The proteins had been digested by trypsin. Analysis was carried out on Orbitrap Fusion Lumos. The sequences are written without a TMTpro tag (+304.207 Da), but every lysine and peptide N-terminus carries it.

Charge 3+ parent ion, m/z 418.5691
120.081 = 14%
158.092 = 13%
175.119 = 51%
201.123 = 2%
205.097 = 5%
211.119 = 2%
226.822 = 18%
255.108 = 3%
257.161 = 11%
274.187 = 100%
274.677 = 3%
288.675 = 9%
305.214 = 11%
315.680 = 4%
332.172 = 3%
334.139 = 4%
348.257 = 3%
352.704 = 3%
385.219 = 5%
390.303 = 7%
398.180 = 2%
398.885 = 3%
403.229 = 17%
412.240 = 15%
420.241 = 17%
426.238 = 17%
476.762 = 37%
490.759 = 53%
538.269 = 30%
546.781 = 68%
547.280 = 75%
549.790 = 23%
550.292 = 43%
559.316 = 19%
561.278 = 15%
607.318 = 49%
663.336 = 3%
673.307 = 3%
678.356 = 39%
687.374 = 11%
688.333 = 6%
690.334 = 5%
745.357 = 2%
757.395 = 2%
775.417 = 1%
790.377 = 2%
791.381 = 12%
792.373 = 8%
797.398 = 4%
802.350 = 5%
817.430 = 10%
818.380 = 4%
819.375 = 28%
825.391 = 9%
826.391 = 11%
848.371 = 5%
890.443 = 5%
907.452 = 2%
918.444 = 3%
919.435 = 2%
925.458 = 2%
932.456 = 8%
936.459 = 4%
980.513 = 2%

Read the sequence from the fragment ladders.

Precursor m/z 418.5691 at 3+ works out to 1252.685 Da neutral mass.

y series, C-terminal residue first, counted from water plus a proton (19.018):
y1 175.119: +156.101 = R
y2 274.187: +99.068 = V
y3 403.229: +129.042 = E
y5 607.318: +204.089 = a gap, perhaps F + G
y6 678.356: +71.038 = A
MH+ - last y ion: 575.34 = a gap, perhaps D + R, after taking off the terminal +304.21

The b series is read from the N-terminus and starts from a proton (1.007):
b1 420.241: +419.234 = D with the terminal +304.21
b? 980.513: +560.272 = an open gap
Whole peptide (MH+, less water) minus the last b ion: 255.17 = a gap, perhaps R + V

b 420.241 plus y 678.356 differs from the neutral mass plus two protons by 156.10 = R

These singly charged ions give only part of the sequence: DRA<gap 204.089>EVR.

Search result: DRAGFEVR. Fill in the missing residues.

GF weighs 204.090, for the gap of 204.089.
The peptide's calculated mass is 1252.685 Da.

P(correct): 99%
Assigned peaks:
274.187: y2
490.759: b6 2+
175.119: y1
607.318: y5
678.356: y6
559.316: b2-NH3
403.229: y3
426.238: b5 2+
420.241: b1
120.081: imm F
158.092: y1-NH3
305.214: cleaved tag
257.161: y2-NH3
687.374: b4-NH3
817.430: y7-NH3
288.675: b2 2+
385.219: y3-H2O
205.097: internal GF
315.680: b3-NH3 2+
334.139: internal GFE
352.704: b4 2+
980.513: b6